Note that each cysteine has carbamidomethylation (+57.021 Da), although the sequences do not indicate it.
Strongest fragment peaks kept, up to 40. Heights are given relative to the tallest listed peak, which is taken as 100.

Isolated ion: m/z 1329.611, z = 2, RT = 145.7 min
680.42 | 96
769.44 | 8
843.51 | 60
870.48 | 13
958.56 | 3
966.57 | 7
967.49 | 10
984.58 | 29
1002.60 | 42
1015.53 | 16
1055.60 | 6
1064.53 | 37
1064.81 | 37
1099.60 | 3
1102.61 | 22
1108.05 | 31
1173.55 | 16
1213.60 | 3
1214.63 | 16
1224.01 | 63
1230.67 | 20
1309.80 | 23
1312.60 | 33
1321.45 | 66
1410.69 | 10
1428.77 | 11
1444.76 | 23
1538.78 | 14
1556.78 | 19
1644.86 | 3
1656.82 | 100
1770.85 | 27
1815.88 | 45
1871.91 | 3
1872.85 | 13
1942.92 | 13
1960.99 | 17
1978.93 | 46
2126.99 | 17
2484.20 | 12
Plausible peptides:
* IVTMSPSATNPDLTQSGDYPNFFR (0.99)
Calculated mass: 2657.2432 Da; Explained intensity: 75%; Bond coverage: 15 of 23; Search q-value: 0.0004; Protein match: Branched-chain amino acid ABC transporter periplasmic protein (dsmv_0753, S7UUK5); Residues: 123-146; Protein's organism: Desulfococcus multivorans
Interpreted peaks:
680.42 | 96 = y5
769.44 | 8 = b8-H2O
843.51 | 60 = y6
870.48 | 13 = b9-H2O
958.56 | 3 = y7
966.57 | 7 = unassigned
967.49 | 10 = unassigned
984.58 | 29 = b10-H2O
1002.60 | 42 = b10
1015.53 | 16 = y8
1055.60 | 6 = unassigned
1064.53 | 37 = unassigned
1064.81 | 37 = unassigned
1099.60 | 3 = b11
1102.61 | 22 = y9
1108.05 | 31 = unassigned
1173.55 | 16 = unassigned
1213.60 | 3 = y10-NH3
1214.63 | 16 = b12
1224.01 | 63 = y22(2+)
1230.67 | 20 = y10
1309.80 | 23 = b13-H2O
1312.60 | 33 = unassigned
1321.45 | 66 = unassigned
1410.69 | 10 = b14-H2O
1428.77 | 11 = b14
1444.76 | 23 = y12
1538.78 | 14 = b15-H2O
1556.78 | 19 = b15
1644.86 | 3 = unassigned
1656.82 | 100 = y14
1770.85 | 27 = y15
1815.88 | 45 = b18
1871.91 | 3 = y16
1872.85 | 13 = unassigned
1942.92 | 13 = y17
1960.99 | 17 = b19-H2O
1978.93 | 46 = b19
2126.99 | 17 = y19
2484.20 | 12 = b23

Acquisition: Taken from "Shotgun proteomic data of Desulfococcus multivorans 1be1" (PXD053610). The sample derives from Desulfococcus multivorans DSM 2059. Sample conditions: strain: 1be1 (DSM 2059); material: cells; extract: whole-cell lysate, tryptic digest (soluble proteins, shotgun). Peptides were produced with trypsin as the protease. Instrument: Bruker Daltonics amaZon series. MS2 resolution: low (0.5 m/z tolerance).